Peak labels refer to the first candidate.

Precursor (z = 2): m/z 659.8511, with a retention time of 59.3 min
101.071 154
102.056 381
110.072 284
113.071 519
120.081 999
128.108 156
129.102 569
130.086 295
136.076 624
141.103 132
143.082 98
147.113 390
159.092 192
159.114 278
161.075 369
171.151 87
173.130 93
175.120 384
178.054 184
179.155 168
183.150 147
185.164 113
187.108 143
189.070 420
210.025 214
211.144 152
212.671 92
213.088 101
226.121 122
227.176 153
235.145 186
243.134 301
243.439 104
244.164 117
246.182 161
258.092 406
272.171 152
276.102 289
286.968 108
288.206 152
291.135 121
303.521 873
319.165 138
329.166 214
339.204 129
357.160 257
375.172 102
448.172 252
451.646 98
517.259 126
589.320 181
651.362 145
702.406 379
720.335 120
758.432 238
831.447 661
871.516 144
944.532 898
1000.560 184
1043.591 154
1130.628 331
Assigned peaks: 944.532 y8, 831.447 y7, 129.102 y1-H2O, 189.070 b2, 258.092 b3-H2O, 147.113 y1, 102.056 imm(E), 702.406 y6, 161.075 a2, 1130.628 y10, 130.086 y1-NH3, 276.102 b3, 357.160 b4-H2O, 589.320 y5, 246.182 y2, 1043.591 y9, 375.172 b4
Shortlist: {"GMSVLELN[Deamidated]DLVK": "fairly high, 95%"}
Modified residues: deamidation on N8
Theoretical neutral mass: 1317.6850 Da
Error: +2.0 ppm
Bond coverage: 8 of 11
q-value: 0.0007
Order not fixed by the main ion series: G1-M2, N8-L10

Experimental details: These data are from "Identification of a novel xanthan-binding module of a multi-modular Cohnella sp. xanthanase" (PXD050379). Material from Cohnella sp. was analysed. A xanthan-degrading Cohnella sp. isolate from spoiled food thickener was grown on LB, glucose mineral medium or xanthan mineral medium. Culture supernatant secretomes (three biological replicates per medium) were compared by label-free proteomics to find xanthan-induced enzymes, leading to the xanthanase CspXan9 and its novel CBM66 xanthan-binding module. Sample conditions: strain: 56 VKM B-36720; genome: JAZDQE000000000; material: culture supernatant (secretome); extract: in-gel tryptic digest. Digestion protease: trypsin. Instrument = Q Exactive HF; fragmentation = HCD.